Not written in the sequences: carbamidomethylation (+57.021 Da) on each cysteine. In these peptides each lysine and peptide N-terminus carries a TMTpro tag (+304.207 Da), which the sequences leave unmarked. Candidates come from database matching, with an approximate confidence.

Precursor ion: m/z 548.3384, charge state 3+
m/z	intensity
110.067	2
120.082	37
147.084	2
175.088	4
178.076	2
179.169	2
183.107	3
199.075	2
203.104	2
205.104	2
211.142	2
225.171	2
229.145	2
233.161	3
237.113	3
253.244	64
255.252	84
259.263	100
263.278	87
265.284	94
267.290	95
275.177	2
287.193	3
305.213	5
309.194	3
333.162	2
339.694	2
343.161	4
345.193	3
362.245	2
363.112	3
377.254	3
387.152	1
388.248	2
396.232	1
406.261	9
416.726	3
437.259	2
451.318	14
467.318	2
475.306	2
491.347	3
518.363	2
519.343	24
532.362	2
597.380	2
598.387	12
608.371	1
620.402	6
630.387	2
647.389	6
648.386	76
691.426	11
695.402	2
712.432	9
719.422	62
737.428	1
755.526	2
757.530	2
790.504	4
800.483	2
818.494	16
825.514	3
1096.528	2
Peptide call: TLEAVLNFK (99%)
Modifications: only the fixed ones | Mass error: -1.0 ppm | Source protein: Trafficking protein particle complex subunit 9 isoform X3 (Trappc9, A0A9J7FGG9) | Position in protein: 853-861 | Protein's organism: Cricetulus griseus
Peak identities: 451.318 = y1; 598.387 = y2; 712.432 = y3; 825.514 = y4; 406.261 = b1; 519.343 = b2; 648.386 = b3; 719.422 = b4; 818.494 = b5; 695.402 = y3-NH3; 800.483 = b5-H2O; 491.347 = a2; 691.426 = a4; 120.082 = immonium F; 305.213 = cleaved tag

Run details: Material from Cricetulus griseus was analysed. Experimental condition: run type: fraction series; strain: CHO-K1 GS; material: cells; extract: tryptic peptides, high pH reversed-phase fraction; fraction: fraction 4. Enzyme: trypsin. Analysis was carried out on timsTOF Pro.